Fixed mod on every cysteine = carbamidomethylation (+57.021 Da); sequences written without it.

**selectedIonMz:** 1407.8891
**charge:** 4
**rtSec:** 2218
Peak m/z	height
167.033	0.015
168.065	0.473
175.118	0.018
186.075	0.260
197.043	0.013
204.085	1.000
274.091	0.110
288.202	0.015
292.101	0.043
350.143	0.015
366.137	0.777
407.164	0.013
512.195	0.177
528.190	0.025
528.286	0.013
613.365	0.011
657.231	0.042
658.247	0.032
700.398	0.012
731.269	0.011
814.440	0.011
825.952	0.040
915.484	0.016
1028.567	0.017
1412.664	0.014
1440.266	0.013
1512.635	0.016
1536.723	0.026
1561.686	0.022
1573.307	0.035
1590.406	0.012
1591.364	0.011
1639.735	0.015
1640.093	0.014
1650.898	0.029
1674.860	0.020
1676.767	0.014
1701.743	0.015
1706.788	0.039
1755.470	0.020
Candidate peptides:
1. RSN(+2831.03)YTPITNVPPEVTVLTNSPVELR at M+1 (90%)
PTMs: an N-glycan of composition HexNAc7Hex6Fuc1NeuAc1 on N3; Chemical formula: C232H380N42O117; Bond coverage: 8 of 24; Residues the ladder does not order: R1-V10, P11-V16, P21-E23
Ion assignments:
175.118: y1
288.202: y2
613.365: y5
700.398: y6
814.440: y7
915.484: y8
1028.567: y9
1650.898: y15
825.952: y15^2
168.065: HexNAc-2H2O oxonium
186.075: HexNAc-H2O oxonium
204.085: HexNAc oxonium
274.091: NeuAc-H2O oxonium
292.101: NeuAc oxonium
366.137: HexHexNAc oxonium
512.195: HexHexNAcFuc oxonium
528.190: Hex2HexNAc oxonium
657.231: HexHexNAcNeuAc oxonium
1573.307: Y1+Fuc^2
1674.860: Y2+Fuc^2

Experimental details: The peptides come from proteins digested with trypsin. Note that fragmentation was by HCD.